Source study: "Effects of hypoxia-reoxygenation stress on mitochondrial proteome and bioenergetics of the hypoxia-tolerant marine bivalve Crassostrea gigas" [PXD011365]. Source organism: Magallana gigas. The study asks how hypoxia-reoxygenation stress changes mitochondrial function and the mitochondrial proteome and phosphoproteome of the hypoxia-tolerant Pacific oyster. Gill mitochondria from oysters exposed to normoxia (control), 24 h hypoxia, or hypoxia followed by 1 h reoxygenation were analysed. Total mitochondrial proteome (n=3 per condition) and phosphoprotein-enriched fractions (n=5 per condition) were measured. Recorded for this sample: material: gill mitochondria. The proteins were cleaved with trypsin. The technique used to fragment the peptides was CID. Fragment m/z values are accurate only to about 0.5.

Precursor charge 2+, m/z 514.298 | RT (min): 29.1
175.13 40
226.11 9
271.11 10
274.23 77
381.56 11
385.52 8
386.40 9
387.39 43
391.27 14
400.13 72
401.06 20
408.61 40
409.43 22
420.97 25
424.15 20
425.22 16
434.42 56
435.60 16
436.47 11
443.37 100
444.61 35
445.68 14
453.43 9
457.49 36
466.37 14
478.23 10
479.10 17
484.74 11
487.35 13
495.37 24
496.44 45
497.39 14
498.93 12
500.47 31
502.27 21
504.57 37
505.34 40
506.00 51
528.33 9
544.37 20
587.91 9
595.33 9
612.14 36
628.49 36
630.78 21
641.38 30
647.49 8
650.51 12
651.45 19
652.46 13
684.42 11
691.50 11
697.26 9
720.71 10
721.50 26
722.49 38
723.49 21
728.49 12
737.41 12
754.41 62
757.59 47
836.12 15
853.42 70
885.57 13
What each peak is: {"443.37": "y7^2", "274.23": "y2", "400.13": "b4", "853.42": "b8", "754.41": "b7", "757.59": "y6", "387.39": "y3", "175.13": "y1", "505.34": "prec-H2O^2", "628.49": "y5", "500.47": "y4", "641.38": "b6", "401.06": "b4 M+1", "479.10": "y8^2", "885.57": "y7", "737.41": "b7-NH3", "271.11": "b3", "528.33": "b5"}
Candidate peptides:
1. AAQEQLLVR, 0.99
Modified residues: none
Calculated monoisotopic mass: 1026.5822 Da
Intensity explained: 45%
Bonds covered: 8 of 8
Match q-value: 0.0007
Precursor neutral mass: 1026.581 Da
Residues whose order the peaks leave open: none